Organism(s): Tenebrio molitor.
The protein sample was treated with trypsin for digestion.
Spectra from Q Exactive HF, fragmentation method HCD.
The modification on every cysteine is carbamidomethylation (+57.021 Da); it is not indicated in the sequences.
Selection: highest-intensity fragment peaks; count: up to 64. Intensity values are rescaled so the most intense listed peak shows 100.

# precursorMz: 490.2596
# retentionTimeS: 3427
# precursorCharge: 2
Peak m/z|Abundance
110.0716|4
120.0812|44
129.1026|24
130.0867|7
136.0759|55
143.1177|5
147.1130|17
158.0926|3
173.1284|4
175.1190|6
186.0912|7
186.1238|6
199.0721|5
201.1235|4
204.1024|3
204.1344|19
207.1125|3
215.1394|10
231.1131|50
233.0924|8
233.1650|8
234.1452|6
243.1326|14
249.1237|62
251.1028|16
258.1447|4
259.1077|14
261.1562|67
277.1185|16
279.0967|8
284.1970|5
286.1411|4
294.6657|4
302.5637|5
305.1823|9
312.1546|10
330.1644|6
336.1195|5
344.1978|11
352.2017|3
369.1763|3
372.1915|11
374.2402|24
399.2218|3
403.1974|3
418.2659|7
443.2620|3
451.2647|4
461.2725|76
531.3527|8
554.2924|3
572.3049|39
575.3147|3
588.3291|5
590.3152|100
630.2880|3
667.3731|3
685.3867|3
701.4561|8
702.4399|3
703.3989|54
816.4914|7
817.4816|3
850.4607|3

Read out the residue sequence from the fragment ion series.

Precursor m/z = 490.2596, charge = 2+, neutral mass = 978.505 Da.

Starting from water plus a proton (19.018), the y series reads from the C-terminus:
y1 147.1130: +128.0952 = K
y2 204.1344: +57.0214 = G
y3 261.1562: +57.0218 = G
y4 374.2402: +113.0840 = L/I
y5 461.2725: +87.0323 = S
y6 590.3152: +129.0427 = E
y7 703.3989: +113.0837 = L/I
y8 850.4607: +147.0618 = F
Taking the last y ion from MH+ leaves 129.05 = E

The peptide comes out as EFIESLGGK, calculated mass 978.502 Da. Telling L from I takes more than these masses.

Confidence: 0.99
Explained peaks: 120.0812 (immonium F), 129.1026 (y1-H2O), 130.0867 (y1-NH3), 147.1130 (y1), 173.1284 (int. SL-CO), 186.1238 (y2-H2O), 201.1235 (int. SL), 204.1344 (y2), 215.1394 (int. IE-CO), 243.1326 (int. IE), 249.1237 (a2), 258.1447 (int. SLG), 259.1077 (b2-H2O), 261.1562 (y3), 277.1185 (b2), 312.1546 (int. IES-H2O), 330.1644 (int. IES), 352.2017 (y7++), 372.1915 (b3-H2O), 374.2402 (y4), 443.2620 (y5-H2O), 461.2725 (y5), 572.3049 (y6-H2O), 590.3152 (y6), 685.3867 (y7-H2O), 703.3989 (y7), 850.4607 (y8)